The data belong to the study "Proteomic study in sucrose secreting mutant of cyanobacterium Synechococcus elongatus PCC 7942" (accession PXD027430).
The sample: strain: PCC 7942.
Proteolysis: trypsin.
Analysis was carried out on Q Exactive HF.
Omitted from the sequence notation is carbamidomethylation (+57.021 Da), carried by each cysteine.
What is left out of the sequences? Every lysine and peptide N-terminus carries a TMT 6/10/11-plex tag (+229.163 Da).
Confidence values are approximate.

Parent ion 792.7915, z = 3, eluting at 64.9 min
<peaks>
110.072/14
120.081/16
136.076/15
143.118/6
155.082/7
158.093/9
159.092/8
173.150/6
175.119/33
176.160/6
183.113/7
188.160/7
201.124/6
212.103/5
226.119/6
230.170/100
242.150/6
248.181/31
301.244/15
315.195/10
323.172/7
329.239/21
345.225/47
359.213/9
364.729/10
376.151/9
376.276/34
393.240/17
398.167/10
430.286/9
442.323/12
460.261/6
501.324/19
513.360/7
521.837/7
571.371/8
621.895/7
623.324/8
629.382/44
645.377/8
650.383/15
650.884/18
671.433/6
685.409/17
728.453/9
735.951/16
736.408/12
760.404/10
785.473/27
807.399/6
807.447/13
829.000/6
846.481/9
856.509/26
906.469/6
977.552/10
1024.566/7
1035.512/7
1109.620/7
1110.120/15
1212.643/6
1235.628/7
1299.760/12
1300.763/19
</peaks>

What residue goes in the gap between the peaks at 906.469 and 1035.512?
Measured gap 129.043 versus residue mass 129.043: a match to glutamate (E).

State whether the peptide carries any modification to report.
No, nothing to report.

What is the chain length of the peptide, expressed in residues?
It contains 18 residues.

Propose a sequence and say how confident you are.
* VLAGDKVTVEVSPYDLGR | 99%

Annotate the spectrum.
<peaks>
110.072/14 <unknown>
120.081/16 <unknown>
136.076/15 <immonium Y>
143.118/6 <unknown>
155.082/7 <unknown>
158.093/9 <y1-NH3+>
159.092/8 <unknown>
173.150/6 <unknown>
175.119/33 <y1+>
176.160/6 <unknown>
183.113/7 <unknown>
188.160/7 <unknown>
201.124/6 <unknown>
212.103/5 <unknown>
226.119/6 <unknown>
230.170/100 <whole tag>
242.150/6 <LAG internal>
248.181/31 <unknown>
301.244/15 <a1+>
315.195/10 <unknown>
323.172/7 <unknown>
329.239/21 <b1+>
345.225/47 <y3+>
359.213/9 <unknown>
364.729/10 <unknown>
376.151/9 <PYD internal>
376.276/34 <unknown>
393.240/17 <unknown>
398.167/10 <unknown>
430.286/9 <unknown>
442.323/12 <b2+>
460.261/6 <unknown>
501.324/19 <unknown>
513.360/7 <b3+>
521.837/7 <b6++>
571.371/8 <b7++>
621.895/7 <b8++>
623.324/8 <unknown>
629.382/44 <GDKV internal>
645.377/8 <unknown>
650.383/15 <unknown>
650.884/18 <unknown>
671.433/6 <b9++>
685.409/17 <b5+>
728.453/9 <unknown>
735.951/16 <b10++>
736.408/12 <unknown>
760.404/10 <unknown>
785.473/27 <unknown>
807.399/6 <y7+>
807.447/13 <unknown>
829.000/6 <b12++>
846.481/9 <y13++>
856.509/26 <unknown>
906.469/6 <y8+>
977.552/10 <unknown>
1024.566/7 <y17++>
1035.512/7 <y9+>
1109.620/7 <unknown>
1110.120/15 <unknown>
1212.643/6 <unknown>
1235.628/7 <y11+>
1299.760/12 <unknown>
1300.763/19 <unknown>
</peaks>
Probable co-eluting peptide: ETYLALGVPGASVAEGVRK, 3+, precursor 792.46. Ions: y1+ = 376.276, b2+ = 460.261, b3+ = 623.324, b4+ = 736.408, b5+ = 807.447, b7+ = 977.552, y11+ = 1299.760